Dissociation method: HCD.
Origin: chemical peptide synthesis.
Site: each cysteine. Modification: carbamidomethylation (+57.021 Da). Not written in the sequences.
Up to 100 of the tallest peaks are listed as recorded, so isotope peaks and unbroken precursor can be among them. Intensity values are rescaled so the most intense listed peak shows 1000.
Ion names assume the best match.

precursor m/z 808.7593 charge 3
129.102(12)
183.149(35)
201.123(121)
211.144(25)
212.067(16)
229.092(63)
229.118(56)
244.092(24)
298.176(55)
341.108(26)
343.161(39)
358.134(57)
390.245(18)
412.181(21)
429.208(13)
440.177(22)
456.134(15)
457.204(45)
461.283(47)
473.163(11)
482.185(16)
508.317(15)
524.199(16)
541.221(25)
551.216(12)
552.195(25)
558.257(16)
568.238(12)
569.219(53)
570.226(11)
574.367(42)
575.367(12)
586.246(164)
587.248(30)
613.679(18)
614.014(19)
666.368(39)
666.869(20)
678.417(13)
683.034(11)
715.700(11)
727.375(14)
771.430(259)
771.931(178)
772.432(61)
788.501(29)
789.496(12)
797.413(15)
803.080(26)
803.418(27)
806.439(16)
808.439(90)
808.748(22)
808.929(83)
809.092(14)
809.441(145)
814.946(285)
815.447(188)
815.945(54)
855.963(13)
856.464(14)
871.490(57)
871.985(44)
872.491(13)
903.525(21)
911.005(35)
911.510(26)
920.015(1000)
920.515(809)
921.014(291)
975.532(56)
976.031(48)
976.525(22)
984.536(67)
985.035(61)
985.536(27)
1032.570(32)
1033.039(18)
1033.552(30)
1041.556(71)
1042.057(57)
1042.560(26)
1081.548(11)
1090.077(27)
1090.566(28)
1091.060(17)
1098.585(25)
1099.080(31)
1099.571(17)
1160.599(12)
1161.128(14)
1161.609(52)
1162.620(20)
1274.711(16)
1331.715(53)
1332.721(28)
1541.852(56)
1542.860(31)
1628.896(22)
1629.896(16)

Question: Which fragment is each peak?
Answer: 129.102 is y1-18 | 183.149 is int. PI-28 | 201.123 is a2 | 211.144 is int. PI | 229.092 is int. NN | 229.118 is b2 | 244.092 is int. NE | 298.176 is int. PIS | 343.161 is b3 | 358.134 is int. NNE | 390.245 is y3 | 429.208 is a4 | 440.177 is b4-17 | 457.204 is b4 | 461.283 is y4 | 568.238 is b5-18 | 569.219 is b5-17 | 570.226 is b5-17 M+1 | 574.367 is y5 | 575.367 is y5 M+1 | 586.246 is b5 | 587.248 is b5 M+1 | 666.368 is y12^2+ | 666.869 is y12^2+ M+1 | 771.430 is y14^2+ | 771.931 is y14^2+ M+1 | 772.432 is y14^2+ M+2 | 788.501 is y7 | 803.080 is p-17^3+ | 803.418 is p-17^3+ M+1 | 806.439 is y15-17^2+ | 814.946 is y15^2+ | 815.447 is y15^2+ M+1 | 815.945 is y15^2+ M+2 | 871.490 is y16^2+ | 871.985 is y16^2+ M+1 | 872.491 is y16^2+ M+2 | 903.525 is y8 | 911.005 is y17-18^2+ | 911.510 is y17-18^2+ M+1 | 920.015 is y17^2+ | 920.515 is y17^2+ M+1 | 921.014 is y17^2+ M+2 | 975.532 is y18-18^2+ | 976.031 is y18-18^2+ M+1 | 976.525 is y18-18^2+ M+2 | 984.536 is y18^2+ | 985.035 is y18^2+ M+1 | 985.536 is y18^2+ M+2 | 1032.570 is y9 | 1033.039 is y19-17^2+ | 1041.556 is y19^2+ | 1042.057 is y19^2+ M+1 | 1042.560 is y19^2+ M+2 | 1098.585 is y20^2+ | 1099.080 is y20^2+ M+1 | 1161.609 is y10 | 1162.620 is y10 M+1 | 1331.715 is y12 | 1332.721 is y12 M+1 | 1541.852 is y14 | 1542.860 is y14 M+1 | 1628.896 is y15 | 1629.896 is y15 M+1

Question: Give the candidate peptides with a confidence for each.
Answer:
* DLNNEPISPIGLEEDTIIASRK (confidence 0.99)

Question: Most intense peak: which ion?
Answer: Assignment for m/z 920.015: y17^2+, i.e. the last 17 residues (PISPIGLEEDTIIASRK), charge 2+.

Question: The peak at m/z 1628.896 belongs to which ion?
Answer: The identity of the m/z 1628.896 peak is y15: the last 15 residues (SPIGLEEDTIIASRK), charge 1+.

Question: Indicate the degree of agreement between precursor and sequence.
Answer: With a calculated m/z of 808.7587, the error comes to +0.7 ppm.

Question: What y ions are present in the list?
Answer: y3, y4, y5, y7, y8, y9, y10, y12, y14, y15, y16, y17, y18, y19 and y20.